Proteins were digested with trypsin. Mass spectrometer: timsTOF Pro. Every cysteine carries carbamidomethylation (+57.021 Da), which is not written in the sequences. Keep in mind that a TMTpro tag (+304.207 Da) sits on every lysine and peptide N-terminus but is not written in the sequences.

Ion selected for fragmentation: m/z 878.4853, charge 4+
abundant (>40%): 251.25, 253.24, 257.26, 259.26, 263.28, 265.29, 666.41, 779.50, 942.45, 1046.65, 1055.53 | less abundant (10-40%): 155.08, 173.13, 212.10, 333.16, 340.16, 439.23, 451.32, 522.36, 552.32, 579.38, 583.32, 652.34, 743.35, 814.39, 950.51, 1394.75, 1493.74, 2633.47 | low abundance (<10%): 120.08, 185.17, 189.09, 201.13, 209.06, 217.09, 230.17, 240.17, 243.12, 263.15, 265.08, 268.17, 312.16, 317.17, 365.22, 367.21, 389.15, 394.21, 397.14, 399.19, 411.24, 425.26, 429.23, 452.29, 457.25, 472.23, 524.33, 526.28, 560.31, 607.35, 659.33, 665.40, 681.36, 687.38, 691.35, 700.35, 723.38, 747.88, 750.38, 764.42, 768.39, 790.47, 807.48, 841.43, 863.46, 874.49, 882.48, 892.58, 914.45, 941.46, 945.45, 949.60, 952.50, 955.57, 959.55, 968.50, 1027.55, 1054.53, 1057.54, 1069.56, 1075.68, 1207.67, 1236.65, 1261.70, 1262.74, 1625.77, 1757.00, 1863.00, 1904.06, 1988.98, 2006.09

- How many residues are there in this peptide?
  Number of residues: 27.

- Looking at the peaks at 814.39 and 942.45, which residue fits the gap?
  The gap amounts to 128.06; the matching residue is glutamine (Q) at residue mass 128.06.

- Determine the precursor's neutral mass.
  First m/z − 1.00728, then × 4: 3509.912 Da.

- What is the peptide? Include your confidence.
  #1 FMCAQLPNQVLESISIIDTPGILSGAK | firm, 99%

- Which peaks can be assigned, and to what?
  - 120.08: F immonium
- 340.16: internal-PNQ
- 429.23: internal-VLES
- 439.23: internal-PNQV
- 451.32: y_1
- 522.36: y_2
- 552.32: internal-PNQVL
- 579.38: y_3
- 583.32: b_2
- 666.41: y_4
- 681.36: internal-PNQVLE
- 743.35: b_3
- 779.50: y_5
- 814.39: b_4
- 892.58: y_6
- 914.45: a_5
- 942.45: b_5
- 949.60: y_7
- 1046.65: y_8
- 1055.53: b_6
- 1262.74: y_10
- 1493.74: b_10

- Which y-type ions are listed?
  y1, y2, y3, y4, y5, y6, y7, y8 and y10.

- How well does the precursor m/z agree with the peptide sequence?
  That is an error of -0.1 ppm, since the calculated m/z is 878.4853.

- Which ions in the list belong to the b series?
  b2, b3, b4, b5, b6 and b10.

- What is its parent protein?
  EH domain-containing protein 2 isoform X2 (LOC100764187, A0A8C2QKU1), residues 136 to 162; number of other genes with the same peptide: 1.